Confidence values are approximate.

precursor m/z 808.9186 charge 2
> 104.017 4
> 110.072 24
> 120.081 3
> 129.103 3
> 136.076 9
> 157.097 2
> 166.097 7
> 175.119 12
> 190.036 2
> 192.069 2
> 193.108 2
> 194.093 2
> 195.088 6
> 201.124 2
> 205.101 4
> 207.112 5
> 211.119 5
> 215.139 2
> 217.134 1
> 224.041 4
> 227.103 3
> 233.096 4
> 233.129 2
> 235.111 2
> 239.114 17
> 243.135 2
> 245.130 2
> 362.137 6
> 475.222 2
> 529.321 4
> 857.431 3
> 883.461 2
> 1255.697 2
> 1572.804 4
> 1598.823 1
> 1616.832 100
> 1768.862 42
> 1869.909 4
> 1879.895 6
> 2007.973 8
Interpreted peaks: 175.119 (y1); 205.101 (a2); 233.096 (b2); 362.137 (b3); 475.222 (b4); 529.321 (y4); 883.461 (y7-NH3); 1255.697 (y10); 1616.832 (prec)
Candidates, best first:
1. TMEIIEELEPTRR: strong
Theoretical neutral mass: 1615.8240 Da; Error: -0.8 ppm; Backbone bonds with an ion: 5 of 12; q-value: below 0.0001; Protein's organism: Bacillus subtilis; Precursor neutral mass: 1615.823 Da

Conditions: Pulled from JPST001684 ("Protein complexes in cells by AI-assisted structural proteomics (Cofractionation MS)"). The sample was obtained from Bacillus subtilis subsp. subtilis str. 168. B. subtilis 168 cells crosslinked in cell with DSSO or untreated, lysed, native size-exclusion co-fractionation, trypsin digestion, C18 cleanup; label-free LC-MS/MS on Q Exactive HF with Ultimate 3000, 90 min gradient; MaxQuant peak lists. Sample details: strain: 168. Peptides were generated by digestion with trypsin.